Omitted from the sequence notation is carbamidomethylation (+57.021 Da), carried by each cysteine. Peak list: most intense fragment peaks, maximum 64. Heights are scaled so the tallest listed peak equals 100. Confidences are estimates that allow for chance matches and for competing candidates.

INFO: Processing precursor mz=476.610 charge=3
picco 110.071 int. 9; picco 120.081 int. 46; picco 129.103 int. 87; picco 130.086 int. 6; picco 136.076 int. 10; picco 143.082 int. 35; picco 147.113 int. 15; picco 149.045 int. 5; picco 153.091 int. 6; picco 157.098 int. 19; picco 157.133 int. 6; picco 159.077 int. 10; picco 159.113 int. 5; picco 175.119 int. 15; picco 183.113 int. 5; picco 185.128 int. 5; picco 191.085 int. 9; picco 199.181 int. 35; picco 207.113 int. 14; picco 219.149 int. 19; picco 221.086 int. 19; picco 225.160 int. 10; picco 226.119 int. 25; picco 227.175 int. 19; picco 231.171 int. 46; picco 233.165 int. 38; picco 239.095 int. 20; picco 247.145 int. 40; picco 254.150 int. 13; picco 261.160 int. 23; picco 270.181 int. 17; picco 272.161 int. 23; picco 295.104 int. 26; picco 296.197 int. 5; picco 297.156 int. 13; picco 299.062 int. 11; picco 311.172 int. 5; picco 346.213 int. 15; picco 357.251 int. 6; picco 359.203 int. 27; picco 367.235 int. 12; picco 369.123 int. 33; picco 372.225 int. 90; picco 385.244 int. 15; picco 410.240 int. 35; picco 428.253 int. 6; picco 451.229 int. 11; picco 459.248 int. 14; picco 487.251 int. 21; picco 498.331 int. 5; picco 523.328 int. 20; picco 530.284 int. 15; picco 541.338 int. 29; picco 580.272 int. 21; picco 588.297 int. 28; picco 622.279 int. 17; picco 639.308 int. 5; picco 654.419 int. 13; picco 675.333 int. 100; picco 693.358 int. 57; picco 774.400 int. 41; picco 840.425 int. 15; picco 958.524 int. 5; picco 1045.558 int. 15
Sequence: GVILSAIVSTDPQK - almost certain
Formula: C63H110N16O21
Matched intensity: 40%
Bond coverage: 11 of 13
Species: Homo sapiens
Precursor neutral mass: 1426.808 Da
Residues the ladder does not order: G1-V2, P12-Q13
Peak labels:
picco 110.071 int. 9 [?]; picco 120.081 int. 46 [?]; picco 129.103 int. 87 [a2]; picco 130.086 int. 6 [y1-NH3]; picco 136.076 int. 10 [?]; picco 143.082 int. 35 [?]; picco 147.113 int. 15 [y1]; picco 149.045 int. 5 [?]; picco 153.091 int. 6 [?]; picco 157.098 int. 19 [b2]; picco 157.133 int. 6 [?]; picco 159.077 int. 10 [?]; picco 159.113 int. 5 [?]; picco 175.119 int. 15 [?]; picco 183.113 int. 5 [?]; picco 185.128 int. 5 [?]; picco 191.085 int. 9 [?]; picco 199.181 int. 35 [?]; picco 207.113 int. 14 [?]; picco 219.149 int. 19 [?]; picco 221.086 int. 19 [?]; picco 225.160 int. 10 [?]; picco 226.119 int. 25 [?]; picco 227.175 int. 19 [?]; picco 231.171 int. 46 [?]; picco 233.165 int. 38 [?]; picco 239.095 int. 20 [?]; picco 247.145 int. 40 [?]; picco 254.150 int. 13 [internal LSA-H2O]; picco 261.160 int. 23 [?]; picco 270.181 int. 17 [b3]; picco 272.161 int. 23 [internal LSA]; picco 295.104 int. 26 [?]; picco 296.197 int. 5 [?]; picco 297.156 int. 13 [?]; picco 299.062 int. 11 [?]; picco 311.172 int. 5 [?]; picco 346.213 int. 15 [?]; picco 357.251 int. 6 [?]; picco 359.203 int. 27 [?]; picco 367.235 int. 12 [?]; picco 369.123 int. 33 [?]; picco 372.225 int. 90 [y3]; picco 385.244 int. 15 [internal ILSA]; picco 410.240 int. 35 [?]; picco 428.253 int. 6 [?]; picco 451.229 int. 11 [?]; picco 459.248 int. 14 [?]; picco 487.251 int. 21 [y4]; picco 498.331 int. 5 [?]; picco 523.328 int. 20 [b6-H2O]; picco 530.284 int. 15 [?]; picco 541.338 int. 29 [b6]; picco 580.272 int. 21 [?]; picco 588.297 int. 28 [y5]; picco 622.279 int. 17 [?]; picco 639.308 int. 5 [?]; picco 654.419 int. 13 [b7]; picco 675.333 int. 100 [y6]; picco 693.358 int. 57 [?]; picco 774.400 int. 41 [y7]; picco 840.425 int. 15 [?]; picco 958.524 int. 5 [y9]; picco 1045.558 int. 15 [y10]

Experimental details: Material from Homo sapiens was analysed. For these spectra the fragmentation method was HCD.